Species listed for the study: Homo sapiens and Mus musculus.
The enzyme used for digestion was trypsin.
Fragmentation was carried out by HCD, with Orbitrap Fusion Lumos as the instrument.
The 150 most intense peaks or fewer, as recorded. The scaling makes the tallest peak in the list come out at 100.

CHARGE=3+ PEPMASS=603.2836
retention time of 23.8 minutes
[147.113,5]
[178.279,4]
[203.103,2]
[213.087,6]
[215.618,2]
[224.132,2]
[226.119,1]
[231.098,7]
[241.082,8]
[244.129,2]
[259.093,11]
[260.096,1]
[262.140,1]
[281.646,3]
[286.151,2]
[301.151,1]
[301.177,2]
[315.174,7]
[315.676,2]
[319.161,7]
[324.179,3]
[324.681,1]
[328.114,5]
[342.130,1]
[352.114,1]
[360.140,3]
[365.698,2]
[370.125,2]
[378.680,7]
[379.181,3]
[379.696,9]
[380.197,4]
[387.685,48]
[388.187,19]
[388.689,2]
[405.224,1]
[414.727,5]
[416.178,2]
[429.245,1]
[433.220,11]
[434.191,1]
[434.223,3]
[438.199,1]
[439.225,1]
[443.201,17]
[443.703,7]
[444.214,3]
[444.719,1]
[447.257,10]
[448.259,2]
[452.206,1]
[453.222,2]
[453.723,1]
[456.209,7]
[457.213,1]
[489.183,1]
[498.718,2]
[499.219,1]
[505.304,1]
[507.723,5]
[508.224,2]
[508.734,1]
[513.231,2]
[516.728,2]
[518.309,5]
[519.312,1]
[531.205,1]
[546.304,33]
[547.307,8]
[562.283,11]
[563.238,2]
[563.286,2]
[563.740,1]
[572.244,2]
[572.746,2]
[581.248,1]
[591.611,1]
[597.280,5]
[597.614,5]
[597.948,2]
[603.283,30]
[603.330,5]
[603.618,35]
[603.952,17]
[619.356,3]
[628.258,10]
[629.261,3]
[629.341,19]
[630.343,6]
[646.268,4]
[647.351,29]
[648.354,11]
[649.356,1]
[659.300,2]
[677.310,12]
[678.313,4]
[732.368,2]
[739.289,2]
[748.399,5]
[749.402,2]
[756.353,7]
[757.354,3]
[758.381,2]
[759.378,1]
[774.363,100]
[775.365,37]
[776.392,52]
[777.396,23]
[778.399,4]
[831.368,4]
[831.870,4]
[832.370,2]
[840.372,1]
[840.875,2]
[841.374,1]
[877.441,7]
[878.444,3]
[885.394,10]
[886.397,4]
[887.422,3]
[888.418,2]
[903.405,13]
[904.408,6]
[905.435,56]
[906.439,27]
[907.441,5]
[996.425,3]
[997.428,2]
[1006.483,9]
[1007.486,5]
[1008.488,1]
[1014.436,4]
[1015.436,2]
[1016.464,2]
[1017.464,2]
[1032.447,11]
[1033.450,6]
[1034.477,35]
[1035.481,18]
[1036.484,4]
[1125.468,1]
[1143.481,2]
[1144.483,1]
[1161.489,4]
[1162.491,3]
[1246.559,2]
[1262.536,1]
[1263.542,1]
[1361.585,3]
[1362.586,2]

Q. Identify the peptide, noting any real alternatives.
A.
  REFLTEEEPDDKGDK	99%

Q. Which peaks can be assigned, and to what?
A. y1 at 147.113 | internal TE-CO at 203.103 | internal PD at 213.087 | y4-NH3++ at 215.618 | y4++ at 224.132 | internal TE at 231.098 | internal EE-H2O at 241.082 | y2-H2O at 244.129 | internal EE at 259.093 | internal EE iso1 at 260.096 | y2 at 262.140 | y5++ at 281.646 | b2 at 286.151 | y3-H2O at 301.151 | b5-H2O++ at 315.174 | b5-H2O++ iso1 at 315.676 | y3 at 319.161 | b5++ at 324.179 | b5++ iso1 at 324.681 | internal PDD at 328.114 | internal EPD at 342.130 | internal TEE at 360.140 | y7-H2O++ at 378.680 | y7-H2O++ iso1 at 379.181 | b6-H2O++ at 379.696 | b6-H2O++ iso1 at 380.197 | y7++ at 387.685 | y7++ iso1 at 388.187 | y7++ iso2 at 388.689 | a3 at 405.224 | internal DDKG at 416.178 | y4-H2O at 429.245 | b3 at 433.220 | b3 iso1 at 434.223 | y8-H2O++ at 443.201 | y8-H2O++ iso1 at 443.703 | b7-H2O++ at 444.214 | b7-H2O++ iso1 at 444.719 | y4 at 447.257 | y4 iso1 at 448.259 | y8++ at 452.206 | b7++ at 453.222 | b7++ iso1 at 453.723 | internal PDDK at 456.209 | internal PDDK iso1 at 457.213 | internal TEEE at 489.183 | y9-H2O++ at 507.723 | y9-H2O++ iso1 at 508.224 | b8-H2O++ at 508.734 | internal PDDKG at 513.231 | y9++ at 516.728 | a4 at 518.309 | a4 iso1 at 519.312 | b4 at 546.304 | b4 iso1 at 547.307 | y5 at 562.283 | y5 iso1 at 563.286 | y10-H2O++ at 572.244 | y10-H2O++ iso1 at 572.746 | y10++ at 581.248 | precursor-H2O+++ at 597.280 | precursor-H2O+++ iso1 at 597.614 | precursor-H2O+++ iso2 at 597.948 | precursor+++ at 603.283 | precursor+++ iso1 at 603.618 | precursor+++ iso2 at 603.952 | a5 at 619.356 | internal PDDKGD at 628.258 | internal PDDKGD iso1 at 629.261 | b5-H2O at 629.341 | b5-H2O iso1 at 630.343 | b5 at 647.351 | b5 iso1 at 648.354 | b5 iso2 at 649.356 | y6-H2O at 659.300 | y6 at 677.310 | y6 iso1 at 678.313 | a6 at 748.399 | a6 iso1 at 749.402 | y7-H2O at 756.353 | y7-H2O iso1 at 757.354 | b6-H2O at 758.381 | b6-H2O iso1 at 759.378 | y7 at 774.363 | y7 iso1 at 775.365 | b6 at 776.392 | b6 iso1 at 777.396 | b6 iso2 at 778.399 | b14++ at 831.368 | b14++ iso1 at 831.870 | b14++ iso2 at 832.370 | a7 at 877.441 | a7 iso1 at 878.444 | y8-H2O at 885.394 | y8-H2O iso1 at 886.397 | b7-H2O at 887.422 | b7-H2O iso1 at 888.418 | y8 at 903.405 | y8 iso1 at 904.408 | b7 at 905.435 | b7 iso1 at 906.439 | b7 iso2 at 907.441 | a8 at 1006.483 | a8 iso1 at 1007.486 | a8 iso2 at 1008.488 | y9-H2O at 1014.436 | y9-H2O iso1 at 1015.436 | b8-H2O at 1016.464 | b8-H2O iso1 at 1017.464 | y9 at 1032.447 | y9 iso1 at 1033.450 | b8 at 1034.477 | b8 iso1 at 1035.481 | b8 iso2 at 1036.484 | y10-H2O at 1143.481 | y10-H2O iso1 at 1144.483 | y10 at 1161.489 | y10 iso1 at 1162.491 | b10 at 1246.559 | y11 at 1262.536 | y11 iso1 at 1263.542 | b11 at 1361.585 | b11 iso1 at 1362.586

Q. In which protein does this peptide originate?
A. Cyclin-dependent kinase 8 (CDK8, P49336, Homo sapiens), residues 356 to 370.

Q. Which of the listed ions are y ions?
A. y1, y2, y3, y4, y5, y6, y7, y8, y9, y10 and y11.

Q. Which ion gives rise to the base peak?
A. That peak, m/z 774.363, is y7: the last 7 residues (PDDKGDK), charge 1+.

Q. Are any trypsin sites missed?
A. 2, on the C-terminal side of R1 and K12.